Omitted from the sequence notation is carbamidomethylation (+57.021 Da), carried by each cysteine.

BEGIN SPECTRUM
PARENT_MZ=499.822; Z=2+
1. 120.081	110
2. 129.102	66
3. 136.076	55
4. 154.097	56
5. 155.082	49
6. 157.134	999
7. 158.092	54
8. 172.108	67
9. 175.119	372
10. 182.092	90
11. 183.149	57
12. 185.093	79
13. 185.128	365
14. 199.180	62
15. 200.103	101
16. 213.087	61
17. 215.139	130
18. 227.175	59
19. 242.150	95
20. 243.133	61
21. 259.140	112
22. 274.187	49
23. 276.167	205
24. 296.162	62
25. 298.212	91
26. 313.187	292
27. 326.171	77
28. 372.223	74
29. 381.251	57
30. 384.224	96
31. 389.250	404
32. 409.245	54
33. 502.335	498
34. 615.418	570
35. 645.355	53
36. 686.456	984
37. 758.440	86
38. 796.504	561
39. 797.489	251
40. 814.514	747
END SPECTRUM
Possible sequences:
- ALQALLLTR [99%]
Calculated monoisotopic mass: 997.6284 Da
Matched intensity: 87%
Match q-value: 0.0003
Annotation:
157.134	a2
158.092	y1-17
172.108	int(QA-28)
175.119	y1
185.128	b2
199.180	int(LL-28)
200.103	int(QA)
215.139	int(LT)
227.175	int(LL)
242.150	int(LQ)
259.140	y2-17
276.167	y2
296.162	b3-17
298.212	int(ALL)
313.187	b3
372.223	y3-17
384.224	b4
389.250	y3
502.335	y4
615.418	y5
686.456	y6
796.504	y7-18
797.489	y7-17
814.514	y7

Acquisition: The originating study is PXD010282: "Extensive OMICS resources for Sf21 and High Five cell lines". Species in the dataset: Spodoptera frugiperda and Trichoplusia ni. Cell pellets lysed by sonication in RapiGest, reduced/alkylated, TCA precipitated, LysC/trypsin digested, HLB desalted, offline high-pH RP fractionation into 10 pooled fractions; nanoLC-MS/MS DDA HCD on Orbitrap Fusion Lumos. The sample: strain: Sf21; material: cells; extract: tryptic peptides, high pH reversed-phase prefractionated; method: MaxQuant Andromeda peak list, HCD FTMS. Proteins were subjected to digestion with trypsin. The software merged each recognised isotope cluster into one peak at charge 1.